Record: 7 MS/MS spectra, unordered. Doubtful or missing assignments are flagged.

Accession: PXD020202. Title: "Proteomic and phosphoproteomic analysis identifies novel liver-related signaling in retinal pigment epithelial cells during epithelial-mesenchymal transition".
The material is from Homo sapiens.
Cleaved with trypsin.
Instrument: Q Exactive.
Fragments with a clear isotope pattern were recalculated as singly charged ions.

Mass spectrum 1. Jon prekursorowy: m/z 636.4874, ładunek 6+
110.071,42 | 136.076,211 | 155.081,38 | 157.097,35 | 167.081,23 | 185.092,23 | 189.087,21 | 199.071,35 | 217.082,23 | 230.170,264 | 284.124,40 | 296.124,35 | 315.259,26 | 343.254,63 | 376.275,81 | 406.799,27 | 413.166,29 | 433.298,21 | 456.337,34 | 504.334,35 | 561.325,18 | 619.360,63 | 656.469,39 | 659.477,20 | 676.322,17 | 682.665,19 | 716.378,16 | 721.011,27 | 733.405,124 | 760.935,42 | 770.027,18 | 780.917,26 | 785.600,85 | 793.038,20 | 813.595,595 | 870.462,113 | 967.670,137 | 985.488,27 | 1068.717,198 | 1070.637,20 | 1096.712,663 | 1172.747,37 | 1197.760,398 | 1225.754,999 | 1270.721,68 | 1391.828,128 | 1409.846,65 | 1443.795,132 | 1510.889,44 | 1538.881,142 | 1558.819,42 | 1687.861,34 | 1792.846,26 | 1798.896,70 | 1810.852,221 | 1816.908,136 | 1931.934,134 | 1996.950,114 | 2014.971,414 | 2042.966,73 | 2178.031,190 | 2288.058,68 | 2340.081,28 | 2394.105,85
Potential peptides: {"(tmt)-LLK(tmt)PGEEPSEYT(ph)DEEDTK(tmt)DHNK(tmt)QD": 0.85, "(tmt)-LLK(tmt)PGEEPS(ph)EYTDEEDTK(tmt)DHNK(tmt)QD": 0.10}
Peaks accounted for for the first candidate: b7 at 1225.75; b6 at 1096.71; b3 at 813.60; y13-98 at 2014.97; a7 at 1197.76; whole tag at 230.17; immonium Y at 136.08; a6 at 1068.72; y14-98 at 2178.03; b10 at 1538.88; b5 at 967.67; y11 at 1816.91; y12 at 1931.93; y8 at 1443.80; b9-18 at 1391.83; y4 at 733.41; y5 at 870.46; a3 at 785.60; y16-98 at 2394.11; y11-18 at 1798.90; b9 at 1409.85; b1 at 343.25; y3 at 619.36; a10 at 1510.89; y9 at 1558.82; immonium H at 110.07; b10-18^2+ at 760.94; int PGE at 284.12; int PG at 155.08; int PS-28 at 157.10; int SE-18 at 199.07; b2 at 456.34; y10 at 1687.86; int PGEE at 413.17; y6 at 985.49; a1 at 315.26; int PS-18 at 167.08; int SE at 217.08; int PS at 185.09; int SE-28 at 189.09; y4-17 at 716.38

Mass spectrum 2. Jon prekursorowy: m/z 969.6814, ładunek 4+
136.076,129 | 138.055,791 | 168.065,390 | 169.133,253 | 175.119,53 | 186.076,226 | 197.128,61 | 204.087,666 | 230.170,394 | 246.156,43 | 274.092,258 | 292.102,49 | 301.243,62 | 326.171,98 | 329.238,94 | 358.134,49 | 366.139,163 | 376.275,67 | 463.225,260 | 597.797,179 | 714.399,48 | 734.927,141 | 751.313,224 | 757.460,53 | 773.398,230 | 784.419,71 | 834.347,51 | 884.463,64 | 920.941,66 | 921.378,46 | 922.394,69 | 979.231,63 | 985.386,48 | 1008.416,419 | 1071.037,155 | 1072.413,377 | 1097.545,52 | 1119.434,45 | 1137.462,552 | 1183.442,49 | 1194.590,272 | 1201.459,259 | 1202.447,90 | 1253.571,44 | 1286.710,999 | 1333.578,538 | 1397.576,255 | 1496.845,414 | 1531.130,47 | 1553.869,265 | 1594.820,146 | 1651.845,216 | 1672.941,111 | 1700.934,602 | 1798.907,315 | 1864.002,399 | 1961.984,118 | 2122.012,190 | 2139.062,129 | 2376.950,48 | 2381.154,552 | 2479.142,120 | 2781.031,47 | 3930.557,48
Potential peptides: {"(tmt)-VSNQDSK(tmt)S(ph)PLGFYC(cam)DQNPVESSM(ox)C(cam)QSNSR": 0.65, "(tmt)-VSNQDS(ph)K(tmt)SPLGFYC(cam)DQNPVESSM(ox)C(cam)QSNSR": 0.30}
Peaks accounted for for the first candidate: b8-98 at 1286.71; b12-98 at 1700.93; b17-98 at 2381.15; y10-64 at 1137.46; y12-64 at 1333.58; y9-64 at 1008.42; b10-98 at 1496.85; b13-98 at 1864.00; whole tag at 230.17; y9 at 1072.41; b12 at 1798.91; b11-98 at 1553.87; y4 at 463.23; y10 at 1201.46; y12 at 1397.58; int PV-28 at 169.13; b5 at 773.40; y6 at 751.31; b11 at 1651.85; b14 at 2122.01; b10 at 1594.82; b15-98 at 2139.06; immonium Y at 136.08; b17 at 2479.14; b13 at 1961.98; int PVE at 326.17; b1 at 329.24; a1 at 301.24; int PV at 197.13; y1 at 175.12; y7-64 at 834.35; int NQD at 358.13; y10-18 at 1183.44; y8 at 985.39; y20-18 at 2376.95; y8-64 at 921.38

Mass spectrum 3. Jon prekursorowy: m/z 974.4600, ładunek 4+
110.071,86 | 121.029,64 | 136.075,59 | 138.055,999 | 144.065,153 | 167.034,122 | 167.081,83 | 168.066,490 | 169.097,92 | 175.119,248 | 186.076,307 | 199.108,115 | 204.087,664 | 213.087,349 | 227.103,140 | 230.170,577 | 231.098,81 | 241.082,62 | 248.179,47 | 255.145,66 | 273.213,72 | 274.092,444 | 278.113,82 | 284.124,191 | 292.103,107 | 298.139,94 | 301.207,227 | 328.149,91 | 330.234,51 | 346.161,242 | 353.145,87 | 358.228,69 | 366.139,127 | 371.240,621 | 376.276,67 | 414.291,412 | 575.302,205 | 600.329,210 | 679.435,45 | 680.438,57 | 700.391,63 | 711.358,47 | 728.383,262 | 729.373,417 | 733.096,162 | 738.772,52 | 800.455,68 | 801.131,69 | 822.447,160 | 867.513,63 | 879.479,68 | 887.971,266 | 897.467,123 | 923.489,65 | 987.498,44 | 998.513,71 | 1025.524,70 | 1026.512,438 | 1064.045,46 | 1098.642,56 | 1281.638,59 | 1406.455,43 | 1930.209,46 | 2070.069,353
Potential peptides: {"(tmt)-AGQNQPAEPDASAC(cam)TPES(ph)PQEELLSRPAPADVPR": 0.65, "(tmt)-AGQNQPAEPDASAC(cam)T(ph)PESPQEELLSRPAPADVPR": 0.15, "(tmt)-AGQNQPAEPDAS(ph)AC(cam)TPESPQEELLSRPAPADVPR": 0.10}
Peaks accounted for for the first candidate: y3 at 371.24; whole tag at 230.17; y19-98 at 2070.07; y16^2+ at 887.97; b5 at 728.38; y1 at 175.12; b1 at 301.21; b4 at 600.33; int PDA at 284.12; y8 at 822.45; int PAE at 298.14; int TPE at 328.15; a1 at 273.21; b8 at 1025.52; b2 at 358.23; y2-17 at 255.15; a5 at 700.39; a2 at 330.23; b5-17 at 711.36

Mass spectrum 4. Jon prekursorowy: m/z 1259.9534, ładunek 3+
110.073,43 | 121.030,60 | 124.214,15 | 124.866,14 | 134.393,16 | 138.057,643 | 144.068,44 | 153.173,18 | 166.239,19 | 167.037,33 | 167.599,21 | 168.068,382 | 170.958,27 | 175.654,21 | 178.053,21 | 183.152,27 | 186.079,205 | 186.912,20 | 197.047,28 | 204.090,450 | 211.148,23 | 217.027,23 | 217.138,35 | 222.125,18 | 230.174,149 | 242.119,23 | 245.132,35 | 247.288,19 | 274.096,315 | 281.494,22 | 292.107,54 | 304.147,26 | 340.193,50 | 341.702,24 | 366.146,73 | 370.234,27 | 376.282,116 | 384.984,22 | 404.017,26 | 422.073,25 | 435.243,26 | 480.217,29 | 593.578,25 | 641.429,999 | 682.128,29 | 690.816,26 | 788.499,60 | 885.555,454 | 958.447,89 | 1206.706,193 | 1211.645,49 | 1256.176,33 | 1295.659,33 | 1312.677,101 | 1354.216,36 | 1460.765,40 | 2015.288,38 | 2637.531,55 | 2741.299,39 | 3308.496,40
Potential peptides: {"(tmt)-AS(ph)TDNEELLQFPLELC(cam)SDSLPSHPFPPAK(tmt)": 0.60, "(tmt)-AST(ph)DNEELLQFPLELC(cam)SDSLPSHPFPPAK(tmt)": 0.25}
Peaks accounted for for the first candidate: y4 at 641.43; y6 at 885.56; y9 at 1206.71; whole tag at 230.17; y1 at 376.28; b10-98 at 1312.68; b7-98 at 958.45; y5 at 788.50; int PLE at 340.19; immonium H at 110.07; b2-98 at 370.23; int LPSH at 435.24

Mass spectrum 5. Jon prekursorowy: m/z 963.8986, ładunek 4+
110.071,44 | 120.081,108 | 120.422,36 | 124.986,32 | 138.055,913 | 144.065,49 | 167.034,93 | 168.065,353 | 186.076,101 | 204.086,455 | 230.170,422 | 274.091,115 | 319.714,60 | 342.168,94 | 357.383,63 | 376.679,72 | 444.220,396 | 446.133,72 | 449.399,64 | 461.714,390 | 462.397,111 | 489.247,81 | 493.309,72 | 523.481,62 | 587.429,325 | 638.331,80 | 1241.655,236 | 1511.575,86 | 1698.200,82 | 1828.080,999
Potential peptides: {"(tmt)-DSGHGSTSVDSEGFSIPDTGSHC(cam)SSEYAASS(ph)PGDR": 0.30, "(tmt)-DSGHGSTSVDSEGFSIPDTGSHC(cam)SSEY(ph)AASSPGDR": 0.10, "(tmt)-DSGHGSTSVDSEGFSIPDTGSHC(cam)SSEYAAS(ph)SPGDR": 0.05}
Peaks accounted for for the first candidate: whole tag at 230.17; y4 at 444.22; immonium F at 120.08; b5^2+ at 342.17; b3 at 489.25; b6-18^2+ at 376.68; immonium H at 110.07

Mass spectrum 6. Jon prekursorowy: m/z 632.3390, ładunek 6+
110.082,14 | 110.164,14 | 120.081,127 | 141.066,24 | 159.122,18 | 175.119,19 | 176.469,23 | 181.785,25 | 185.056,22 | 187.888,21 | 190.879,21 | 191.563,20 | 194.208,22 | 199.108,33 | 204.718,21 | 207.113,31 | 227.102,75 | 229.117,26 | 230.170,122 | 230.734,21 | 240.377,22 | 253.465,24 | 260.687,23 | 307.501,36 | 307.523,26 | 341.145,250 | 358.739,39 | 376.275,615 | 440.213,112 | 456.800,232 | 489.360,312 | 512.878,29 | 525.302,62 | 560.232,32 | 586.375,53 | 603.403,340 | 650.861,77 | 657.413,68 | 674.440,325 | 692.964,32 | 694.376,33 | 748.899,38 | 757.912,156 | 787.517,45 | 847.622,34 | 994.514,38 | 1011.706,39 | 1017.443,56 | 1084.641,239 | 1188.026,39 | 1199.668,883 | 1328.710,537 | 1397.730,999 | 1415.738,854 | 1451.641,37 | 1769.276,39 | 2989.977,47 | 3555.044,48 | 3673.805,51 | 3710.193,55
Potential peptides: {"(tmt)-K(tmt)EPVGDDESVPENVLSFDDLTADALANLK(tmt)": 0.90}
Peaks accounted for: b9-18 at 1397.73; b7 at 1199.67; b9 at 1415.74; y1 at 376.28; b8 at 1328.71; y3 at 603.40; y4 at 674.44; y2 at 489.36; int PEN at 341.15; b6 at 1084.64; b4^2+ at 456.80; b10^2+ at 757.91; immonium F at 120.08; whole tag at 230.17; int VPEN at 440.21; int EP at 227.10; y4-17 at 657.41; y3-17 at 586.38; y5 at 787.52; b2^2+ at 358.74; b10-18^2+ at 748.90; int EP-28 at 199.11; int DL at 229.12

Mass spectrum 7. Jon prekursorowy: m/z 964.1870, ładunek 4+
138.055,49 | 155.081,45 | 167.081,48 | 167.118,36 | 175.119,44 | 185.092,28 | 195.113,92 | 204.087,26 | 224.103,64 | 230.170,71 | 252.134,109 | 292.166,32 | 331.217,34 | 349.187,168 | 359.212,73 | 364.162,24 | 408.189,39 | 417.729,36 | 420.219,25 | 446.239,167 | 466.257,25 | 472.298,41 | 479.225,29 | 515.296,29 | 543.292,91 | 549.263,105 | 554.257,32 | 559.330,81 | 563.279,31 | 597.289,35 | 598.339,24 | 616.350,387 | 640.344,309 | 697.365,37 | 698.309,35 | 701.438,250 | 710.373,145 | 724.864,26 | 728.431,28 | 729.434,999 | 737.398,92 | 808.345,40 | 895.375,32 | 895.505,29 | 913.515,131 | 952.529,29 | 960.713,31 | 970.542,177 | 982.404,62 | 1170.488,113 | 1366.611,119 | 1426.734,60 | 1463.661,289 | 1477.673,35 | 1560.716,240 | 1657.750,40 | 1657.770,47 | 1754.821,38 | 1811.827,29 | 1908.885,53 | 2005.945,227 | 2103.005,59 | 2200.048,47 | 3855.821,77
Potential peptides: {"(tmt)-M(ox)GYLPVQTVLEGDNM(ox)ETPASS(ph)PQLSHDDTHSR": 0.15, "(tmt)-M(ox)GYLPVQTVLEGDNM(ox)ET(ph)PASSPQLSHDDTHSR": 0.10, "(tmt)-M(ox)GYLPVQTVLEGDNM(ox)ETPASSPQLSHDDT(ph)HSR": 0.10, "(tmt)-M(ox)GYLPVQTVLEGDNM(ox)ETPASSPQLSHDDTHS(ph)R": 0.10}
Peaks accounted for for the first candidate: b4 at 710.37; whole tag at 230.17; y1 at 175.12; b3 at 597.29